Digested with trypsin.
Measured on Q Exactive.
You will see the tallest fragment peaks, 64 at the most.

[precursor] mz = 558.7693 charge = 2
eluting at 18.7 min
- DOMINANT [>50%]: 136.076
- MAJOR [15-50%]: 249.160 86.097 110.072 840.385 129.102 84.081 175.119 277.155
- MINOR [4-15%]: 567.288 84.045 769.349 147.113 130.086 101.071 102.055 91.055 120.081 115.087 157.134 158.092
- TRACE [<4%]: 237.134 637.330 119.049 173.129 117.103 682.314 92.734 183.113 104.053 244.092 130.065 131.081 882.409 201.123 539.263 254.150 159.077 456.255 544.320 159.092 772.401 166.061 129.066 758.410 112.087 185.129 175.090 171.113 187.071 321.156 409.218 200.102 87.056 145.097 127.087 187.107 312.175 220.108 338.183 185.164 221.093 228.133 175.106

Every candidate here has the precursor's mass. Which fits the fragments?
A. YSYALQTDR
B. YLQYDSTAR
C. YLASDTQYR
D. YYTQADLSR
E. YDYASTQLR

Option C, YLASDTQYR. Tally of matched b and y ions: 1 for A, 3 for B, 7 for C, 1 for D and 1 for E.

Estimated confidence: very high
Annotated peaks: {"84.045": "Q-NH3 immonium", "86.097": "L/I immonium", "101.071": "Q immonium", "112.087": "R-NH3 immonium", "131.081": "internal-AS-CO", "136.076": "Y immonium", "157.134": "internal-LA-CO", "158.092": "y1-NH3", "159.077": "internal-AS", "175.119": "y1", "185.129": "internal-LA", "249.160": "a2", "277.155": "b2", "321.156": "y2-NH3", "338.183": "y2", "567.288": "y4", "682.314": "y5", "769.349": "y6", "840.385": "y7"}